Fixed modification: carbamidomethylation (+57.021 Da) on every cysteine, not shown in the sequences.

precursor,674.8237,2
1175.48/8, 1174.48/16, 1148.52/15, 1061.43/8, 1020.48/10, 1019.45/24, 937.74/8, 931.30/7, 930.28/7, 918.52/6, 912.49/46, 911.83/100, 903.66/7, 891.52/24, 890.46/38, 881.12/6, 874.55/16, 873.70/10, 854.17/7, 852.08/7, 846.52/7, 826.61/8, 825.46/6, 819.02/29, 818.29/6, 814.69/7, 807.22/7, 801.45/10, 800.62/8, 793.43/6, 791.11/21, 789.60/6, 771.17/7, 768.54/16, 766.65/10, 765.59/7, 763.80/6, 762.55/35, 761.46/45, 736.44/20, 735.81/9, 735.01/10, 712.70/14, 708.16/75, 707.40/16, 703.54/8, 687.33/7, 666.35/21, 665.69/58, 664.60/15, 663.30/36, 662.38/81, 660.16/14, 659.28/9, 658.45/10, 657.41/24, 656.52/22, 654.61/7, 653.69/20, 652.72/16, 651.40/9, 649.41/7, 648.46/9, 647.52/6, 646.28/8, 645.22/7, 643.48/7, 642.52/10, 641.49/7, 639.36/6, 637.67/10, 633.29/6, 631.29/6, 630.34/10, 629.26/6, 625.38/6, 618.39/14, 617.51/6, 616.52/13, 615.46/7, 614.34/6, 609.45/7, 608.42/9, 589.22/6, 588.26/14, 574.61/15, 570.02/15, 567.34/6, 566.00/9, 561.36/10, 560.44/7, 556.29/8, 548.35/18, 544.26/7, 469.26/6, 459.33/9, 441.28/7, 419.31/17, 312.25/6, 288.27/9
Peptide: LSEEEVNEMIR
Confidence in the match: 90%
Competing matches: LTDEEVNEMIR, probability 5%
Chemical formula: C55H93N15O22S | Calculated mass: 1347.6340 Da | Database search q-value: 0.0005 | Precursor neutral mass: 1347.633 Da
Peak identities (top candidate): 662.38: y5 | 665.69: precursor-H2O²⁺ | 912.49: b8-H2O | 761.46: y6 | 890.46: y7 | 663.30: y5 M+1 | 891.52: y7 M+1 | 1019.45: y8 | 548.35: y4 | 419.31: y3 | 1174.48: b10 | 1148.52: y9 | 588.26: b5 | 618.39: y10²⁺ | 1020.48: y8 M+1 | 801.45: b7 | 288.27: y2 | 459.33: b4 | 1175.48: b10 M+1 | 1061.43: b9 | 687.33: b6 | 441.28: b4-H2O | 589.22: b5 M+1 | 312.25: b3-H2O

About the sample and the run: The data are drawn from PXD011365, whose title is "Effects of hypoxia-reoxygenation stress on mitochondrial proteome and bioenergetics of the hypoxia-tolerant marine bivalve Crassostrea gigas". Material from Magallana gigas was analysed. Sample details: material: gill mitochondria; extract: phosphoprotein-enriched mitochondrial proteins. enzyme=trypsin. Low-resolution MS/MS; allow 0.5 m/z on fragment masses.